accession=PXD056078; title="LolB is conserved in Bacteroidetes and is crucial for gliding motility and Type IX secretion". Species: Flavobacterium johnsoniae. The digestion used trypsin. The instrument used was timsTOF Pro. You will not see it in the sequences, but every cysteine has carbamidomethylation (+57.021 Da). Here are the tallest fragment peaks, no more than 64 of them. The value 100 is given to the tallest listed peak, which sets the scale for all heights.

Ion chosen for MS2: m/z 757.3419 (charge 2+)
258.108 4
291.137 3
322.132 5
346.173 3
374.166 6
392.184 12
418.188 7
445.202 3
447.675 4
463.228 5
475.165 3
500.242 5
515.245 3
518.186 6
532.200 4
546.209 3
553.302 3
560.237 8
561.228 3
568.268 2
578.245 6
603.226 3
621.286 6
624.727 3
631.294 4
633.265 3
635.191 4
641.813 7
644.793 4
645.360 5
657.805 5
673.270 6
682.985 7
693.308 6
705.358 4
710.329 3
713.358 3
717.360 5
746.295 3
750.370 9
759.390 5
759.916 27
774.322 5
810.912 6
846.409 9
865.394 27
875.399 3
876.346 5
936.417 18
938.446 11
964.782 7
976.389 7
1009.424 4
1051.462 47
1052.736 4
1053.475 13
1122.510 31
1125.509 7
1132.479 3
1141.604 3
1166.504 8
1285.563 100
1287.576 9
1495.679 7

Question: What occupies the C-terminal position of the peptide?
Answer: It is lysine (K).

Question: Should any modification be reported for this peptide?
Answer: No modification to report.

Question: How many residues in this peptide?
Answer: A total of 13 residues.

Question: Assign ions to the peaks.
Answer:
- 1285.563: y11
- 1051.462: y9
- 1122.510: y10
- 865.394: y7
- 392.184: b3
- 750.370: y6
- 560.237: b5-H2O
- 976.389: b9-H2O
- 578.245: b5
- 374.166: b3-H2O
- 258.108: ADA internal
- 445.202: b4-H2O
- 475.165: DETE internal
- 746.295: b7-H2O

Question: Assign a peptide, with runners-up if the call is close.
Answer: EVYADADETELMK, probability 99%

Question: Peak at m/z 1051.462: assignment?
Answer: The peak at m/z 1051.462 comes from y9, that is, the last 9 residues (DADETELMK), charge 1+.